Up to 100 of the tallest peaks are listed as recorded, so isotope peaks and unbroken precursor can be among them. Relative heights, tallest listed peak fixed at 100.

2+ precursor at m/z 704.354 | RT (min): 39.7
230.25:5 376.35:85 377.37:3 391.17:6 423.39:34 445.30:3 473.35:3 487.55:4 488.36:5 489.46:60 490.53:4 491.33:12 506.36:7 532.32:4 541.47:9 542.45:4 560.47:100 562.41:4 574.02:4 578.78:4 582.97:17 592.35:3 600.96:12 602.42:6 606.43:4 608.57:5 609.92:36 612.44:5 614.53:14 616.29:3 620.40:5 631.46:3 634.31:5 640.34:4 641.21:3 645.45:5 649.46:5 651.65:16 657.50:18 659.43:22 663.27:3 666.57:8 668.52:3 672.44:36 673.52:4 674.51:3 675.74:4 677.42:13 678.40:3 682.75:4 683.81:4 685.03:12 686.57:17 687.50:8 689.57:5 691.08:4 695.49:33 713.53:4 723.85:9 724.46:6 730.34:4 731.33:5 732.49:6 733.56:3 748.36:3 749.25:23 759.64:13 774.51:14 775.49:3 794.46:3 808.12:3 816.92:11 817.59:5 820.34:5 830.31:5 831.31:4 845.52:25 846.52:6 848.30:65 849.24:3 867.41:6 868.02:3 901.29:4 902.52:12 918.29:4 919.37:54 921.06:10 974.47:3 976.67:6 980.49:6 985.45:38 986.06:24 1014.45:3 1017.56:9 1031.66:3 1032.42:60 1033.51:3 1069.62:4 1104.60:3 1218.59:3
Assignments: y1 = 376.35; y2 = 489.46; y3 = 560.47; y4 = 659.43; y5 = 774.51; y6 = 902.52; y7 = 1017.56; y8 = 1104.60; y9 = 1218.59; y9++ = 609.92; b3 = 391.17; b5 = 634.31; b6 = 749.25; b7 = 848.30; b8 = 919.37; b9 = 1032.42; y9-H2O++ = 600.96; b5-H2O = 616.29; b6-H2O = 731.33; b7-H2O = 830.31; b8-H2O = 901.29; b9-H2O = 1014.45; a7 = 820.34; precursor-H2O++ = 695.49; y1 iso1 = 377.37; y2 iso1 = 490.53; y5 iso1 = 775.49; b7 iso1 = 849.24; b9 iso1 = 1033.51
Best candidate: [+42.0106]-M[+15.9949]NSDQDVALK[+229.1629]
ID confidence: almost certain
Chemical formula: C55[13C]4H99N14[15N]O22S
Share of listed intensity explained: 54%
Cleavages seen: 9 of 9
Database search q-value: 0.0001
Protein match: USP6 N-terminal-like protein (USP6NL, Q92738)
Neutral mass: 1406.693 Da

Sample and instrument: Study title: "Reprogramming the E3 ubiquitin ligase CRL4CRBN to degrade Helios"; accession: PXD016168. The sample under study is from Homo sapiens. Sample details: run type: fraction series; strain: Jurkat; material: cells; health: T-cell acute lymphoblastic leukemia cell line; time: 4 hours; tmt channels: vehicle (DMSO) x3, ALV1 1 µM, ALV2 1 µM; fraction: 6. The sample was digested using trypsin. Setup: Orbitrap Fusion Lumos, CID. MS2 resolution: low (0.5 m/z tolerance).